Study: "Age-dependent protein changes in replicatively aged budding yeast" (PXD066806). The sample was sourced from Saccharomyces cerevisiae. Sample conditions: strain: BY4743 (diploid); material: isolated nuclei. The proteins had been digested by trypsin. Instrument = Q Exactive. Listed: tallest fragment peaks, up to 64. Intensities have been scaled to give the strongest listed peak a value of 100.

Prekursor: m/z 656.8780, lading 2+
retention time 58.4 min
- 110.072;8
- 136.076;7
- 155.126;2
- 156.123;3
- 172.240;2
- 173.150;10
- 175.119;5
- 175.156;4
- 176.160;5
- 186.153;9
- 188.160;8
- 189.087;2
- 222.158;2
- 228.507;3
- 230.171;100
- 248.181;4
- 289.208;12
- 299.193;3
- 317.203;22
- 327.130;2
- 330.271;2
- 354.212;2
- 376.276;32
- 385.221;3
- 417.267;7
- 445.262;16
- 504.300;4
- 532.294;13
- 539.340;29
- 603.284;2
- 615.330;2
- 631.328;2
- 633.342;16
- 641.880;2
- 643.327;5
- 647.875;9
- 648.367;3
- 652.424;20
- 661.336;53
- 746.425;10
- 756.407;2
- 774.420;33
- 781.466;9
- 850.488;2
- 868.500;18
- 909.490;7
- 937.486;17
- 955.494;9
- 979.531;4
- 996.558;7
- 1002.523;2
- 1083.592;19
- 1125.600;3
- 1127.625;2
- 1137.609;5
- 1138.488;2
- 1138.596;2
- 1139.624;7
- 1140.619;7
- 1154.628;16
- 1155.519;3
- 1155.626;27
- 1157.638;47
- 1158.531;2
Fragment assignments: 136.076 imm(Y); 230.171 intact tag; 289.208 a1; 317.203 b1; 376.276 y1; 417.267 a2; 445.262 b2; 504.300 a3; 532.294 b3; 539.340 y2; 633.342 a4; 643.327 b4-H2O; 647.875 precursor-H2O(2+); 648.367 precursor-NH3(2+); 652.424 y3; 661.336 b4; 746.425 a5; 756.407 b5-H2O; 774.420 b5; 781.466 y4; 850.488 y5-H2O; 868.500 y5; 909.490 a6; 937.486 b6; 979.531 y6-NH3; 996.558 y6
Top hit: [+229.1629]-SQSELYK[+229.1629]
How sure: 99%
Molecular formula: C53[13C]8H99N11[15N]2O18
Mass error: -2.0 ppm
Explained intensity: 66%
Cleavages seen: 6 of 6
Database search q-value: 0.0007
From protein: Eukaryotic translation initiation factor 3 subunit A (RPG1, P38249)
Species: Saccharomyces cerevisiae
Cleavage: one end was not made by the enzyme
Residues the ladder does not order: none